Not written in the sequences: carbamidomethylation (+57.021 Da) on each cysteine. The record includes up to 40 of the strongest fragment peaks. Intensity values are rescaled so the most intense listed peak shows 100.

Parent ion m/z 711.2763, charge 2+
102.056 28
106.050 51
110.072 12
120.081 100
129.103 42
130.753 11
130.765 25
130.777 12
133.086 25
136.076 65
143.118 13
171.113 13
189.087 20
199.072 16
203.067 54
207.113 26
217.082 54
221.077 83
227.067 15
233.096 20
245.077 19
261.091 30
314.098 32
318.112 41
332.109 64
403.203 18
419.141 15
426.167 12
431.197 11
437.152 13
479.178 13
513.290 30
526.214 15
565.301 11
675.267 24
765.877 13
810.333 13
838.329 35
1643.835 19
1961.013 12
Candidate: MEGLEDYFSEDS, 0.99
Modifications: none; Formula: C60H84N12O26S; Mass error: +2.8 ppm; Intensity explained: 75%; Cleavages seen: 8 of 11; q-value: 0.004; Protein match: DNA primase large subunit (PRIM2, P49643); Protein's organism: Homo sapiens; Observed mass: 1420.538 Da; Order not shown by the fragments: M1-E2, E5-D6, S9-E10
Peaks accounted for:
y1 106.050
y2 221.077
y4 437.152
b2 261.091
b3 318.112
b4 431.197
b6 675.267
b7 838.329
y2-H2O 203.067
y3-H2O 332.109
y4-H2O 419.141
a2 233.096
a4 403.203
a7 810.333
int(GL-CO) 143.118
int(GL) 171.113
int(SE-CO) 189.087
int(SE-H2O) 199.072
int(SE) 217.082
int(ED-H2O) 227.067
int(ED) 245.077
int(DYF) 426.167
int(FSED) 479.178
immonium E 102.056
immonium F 120.081
immonium Y 136.076

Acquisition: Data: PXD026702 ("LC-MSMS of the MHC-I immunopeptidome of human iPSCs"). Organism: Homo sapiens. Enzyme: none (no digestion step). For these measurements the instrument was Q Exactive HF.